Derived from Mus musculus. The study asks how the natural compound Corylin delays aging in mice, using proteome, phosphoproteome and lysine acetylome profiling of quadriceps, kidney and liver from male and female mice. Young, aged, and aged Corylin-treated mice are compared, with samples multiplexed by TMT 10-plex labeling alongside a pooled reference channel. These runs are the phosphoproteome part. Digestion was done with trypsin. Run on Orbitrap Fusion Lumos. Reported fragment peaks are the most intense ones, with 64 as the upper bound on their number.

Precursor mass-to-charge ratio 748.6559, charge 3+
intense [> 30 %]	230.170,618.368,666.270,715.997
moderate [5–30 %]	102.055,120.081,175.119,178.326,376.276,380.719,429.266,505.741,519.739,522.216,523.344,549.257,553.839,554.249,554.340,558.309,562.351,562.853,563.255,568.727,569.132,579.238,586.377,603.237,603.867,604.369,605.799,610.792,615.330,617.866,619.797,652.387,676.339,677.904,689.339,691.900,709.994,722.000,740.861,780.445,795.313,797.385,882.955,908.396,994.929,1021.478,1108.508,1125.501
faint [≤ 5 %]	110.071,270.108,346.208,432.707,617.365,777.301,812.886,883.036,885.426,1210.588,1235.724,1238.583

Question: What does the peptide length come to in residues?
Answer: It contains 17 residues.

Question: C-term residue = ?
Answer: Arginine, symbol R.

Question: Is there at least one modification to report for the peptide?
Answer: Yes, report a TMT 6/10/11-plex tag on the N-terminus, phosphorylation on S5, methylthio (MMTS) blocking on C6 and methylthio (MMTS) blocking on C15.

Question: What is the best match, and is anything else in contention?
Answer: (tmt)-TRFGS(ph)C(mmts)ESLLESGPC(mmts)TR [good]

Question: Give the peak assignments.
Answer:
175.119: y1
522.216: y4
579.238: y5
666.270: y6
795.313: y7
908.396: y8
1021.478: y9
1108.508: y10
346.208: b4^2
568.727: b7^2
777.301: y7-H2O
617.365: b3-NH3
380.719: b5-H3PO4^2
519.739: b7-H3PO4^2
1125.501: b8-H3PO4
563.255: b8-H3PO4^2
603.237: b8-H2O^2
1238.583: b9-H3PO4
619.797: b9-H3PO4^2
676.339: b10-H3PO4^2
740.861: b11-H3PO4^2
812.886: b13-H3PO4^2
715.997: prec-H3PO4^3
102.055: imm(E)
120.081: imm(F)
230.170: whole tag

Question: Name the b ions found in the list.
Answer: b4 and b7.